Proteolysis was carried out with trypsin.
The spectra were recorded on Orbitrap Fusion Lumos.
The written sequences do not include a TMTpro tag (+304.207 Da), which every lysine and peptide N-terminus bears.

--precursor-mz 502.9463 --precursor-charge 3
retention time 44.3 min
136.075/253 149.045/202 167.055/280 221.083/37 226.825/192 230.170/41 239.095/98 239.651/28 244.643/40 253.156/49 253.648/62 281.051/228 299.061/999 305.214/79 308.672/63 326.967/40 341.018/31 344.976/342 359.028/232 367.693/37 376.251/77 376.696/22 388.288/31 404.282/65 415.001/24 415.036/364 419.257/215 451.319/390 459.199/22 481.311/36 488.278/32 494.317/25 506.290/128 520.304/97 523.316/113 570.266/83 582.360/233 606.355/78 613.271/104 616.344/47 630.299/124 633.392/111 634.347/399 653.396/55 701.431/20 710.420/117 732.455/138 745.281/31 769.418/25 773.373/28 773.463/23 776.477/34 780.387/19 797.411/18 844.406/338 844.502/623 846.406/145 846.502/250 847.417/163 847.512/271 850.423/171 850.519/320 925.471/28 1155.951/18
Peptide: NSQYGAMK
ID confidence: secure
Alternatives: n/a
Modifications: only the fixed ones; Calculated mass: 1505.8157 Da; Precursor mass error: +0.9 ppm; Share of listed intensity explained: 23%; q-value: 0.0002; Measured neutral mass: 1505.817 Da; Residues whose order the peaks leave open: none
Peak annotations: y1 = 451.319, y2 = 582.360, y3 = 653.396, y4 = 710.420, b1 = 419.257, b2 = 506.290, b3 = 634.347, b4 = 797.411, b6 = 925.471, b2-H2O = 488.278, b4-NH3 = 780.387, a3 = 606.355, a4 = 769.418, imm(Y) = 136.075, whole tag = 305.214